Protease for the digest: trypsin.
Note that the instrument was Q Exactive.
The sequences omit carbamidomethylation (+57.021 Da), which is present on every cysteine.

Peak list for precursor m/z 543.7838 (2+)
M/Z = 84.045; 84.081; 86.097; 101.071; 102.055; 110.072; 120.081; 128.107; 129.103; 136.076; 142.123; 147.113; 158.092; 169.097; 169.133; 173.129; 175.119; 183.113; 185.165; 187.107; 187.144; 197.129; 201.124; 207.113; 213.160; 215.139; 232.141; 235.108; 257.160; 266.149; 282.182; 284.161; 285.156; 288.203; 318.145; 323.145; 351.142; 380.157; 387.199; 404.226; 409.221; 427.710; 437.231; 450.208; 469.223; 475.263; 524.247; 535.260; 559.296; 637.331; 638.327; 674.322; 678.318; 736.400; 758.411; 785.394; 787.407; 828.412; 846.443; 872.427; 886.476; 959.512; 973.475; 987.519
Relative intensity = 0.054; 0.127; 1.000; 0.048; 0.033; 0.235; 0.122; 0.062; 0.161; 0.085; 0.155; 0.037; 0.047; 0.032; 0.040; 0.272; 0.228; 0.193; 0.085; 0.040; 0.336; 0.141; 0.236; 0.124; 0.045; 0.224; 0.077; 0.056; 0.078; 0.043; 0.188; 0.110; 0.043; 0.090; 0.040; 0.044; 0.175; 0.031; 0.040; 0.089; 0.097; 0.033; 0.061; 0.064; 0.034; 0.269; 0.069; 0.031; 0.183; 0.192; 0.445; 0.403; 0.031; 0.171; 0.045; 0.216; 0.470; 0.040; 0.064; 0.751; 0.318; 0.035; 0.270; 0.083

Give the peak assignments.
y1 at 175.12, y3 at 404.23, y4 at 475.26, y5 at 638.33, y6 at 785.39, y7 at 872.43, y8 at 973.48, b2 at 215.14, y1-NH3 at 158.09, y3-NH3 at 387.20, y7-H2O++ at 427.71, b2-H2O at 197.13, b3-H2O at 284.16, a2 at 187.14, internal SF-CO at 207.11, internal SF at 235.11, Q-NH3 immonium at 84.05, L/I immonium at 86.10, Q immonium at 101.07, F immonium at 120.08, Y immonium at 136.08

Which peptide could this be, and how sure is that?
1. ITSFYATQR, 0.99

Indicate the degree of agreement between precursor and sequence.
Against the calculated m/z of 543.7826, the error is +2.3 ppm.

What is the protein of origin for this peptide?
PrnC (prnC, Q9RPG5, Burkholderia cepacia), residues 80 to 88 (other genes whose proteins hold it: 8).